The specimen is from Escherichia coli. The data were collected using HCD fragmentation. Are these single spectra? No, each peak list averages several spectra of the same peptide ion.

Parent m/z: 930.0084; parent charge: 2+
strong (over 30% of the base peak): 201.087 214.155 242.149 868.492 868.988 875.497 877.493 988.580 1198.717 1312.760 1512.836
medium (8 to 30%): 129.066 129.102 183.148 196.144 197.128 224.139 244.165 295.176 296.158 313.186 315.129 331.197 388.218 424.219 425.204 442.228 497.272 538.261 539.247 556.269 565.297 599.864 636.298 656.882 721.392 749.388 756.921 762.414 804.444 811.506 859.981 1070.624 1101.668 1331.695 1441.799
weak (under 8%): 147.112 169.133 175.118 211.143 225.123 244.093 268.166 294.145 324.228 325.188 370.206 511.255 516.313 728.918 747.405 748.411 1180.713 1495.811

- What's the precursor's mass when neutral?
  Mass (neutral) 1858.002 Da, computed as (m/z − 1.00728) × 2.

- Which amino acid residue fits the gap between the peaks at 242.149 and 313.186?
  A difference of 71.037 is observed; it matches alanine (A), residue mass 71.037.

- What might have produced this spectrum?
  QIAENPILLYM[Carbamidomethyl]KGSPK (prob. 0.98)

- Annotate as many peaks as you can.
  214.155 (a(2)) | 242.149 (b(2)) | 313.186 (b(3)) | 244.165 (y(2)) | 538.261 (b(5)-H2O) | 315.129 (internal AEN) | 424.219 (b(4)-H2O) | 539.247 (b(5)-NH3) | 296.158 (b(3)-NH3) | 442.228 (b(4)) | 295.176 (b(3)-H2O) | 331.197 (y(3)) | 556.269 (b(5)) | 224.139 (b(2)-H2O) | 388.218 (y(4)) | 129.102 (y(1)-H2O) | 425.204 (b(4)-NH3) | 636.298 (b(6)-NH3) | 516.313 (y(5)) | 370.206 (y(4)-H2O) | 225.123 (b(2)-NH3) | 324.228 (internal PIL) | 325.188 (internal NPI) | 147.112 (y(1))

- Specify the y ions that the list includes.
  y1, y2, y3, y4 and y5.

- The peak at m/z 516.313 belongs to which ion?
  That's y(5) at m/z 516.313, in other words the last 5 residues (KGSPK), charge 1+.

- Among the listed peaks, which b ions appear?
  b2, b3, b4 and b5.

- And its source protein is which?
  Glutaredoxin 4 (grxD, P0AC69), residues 11 to 26.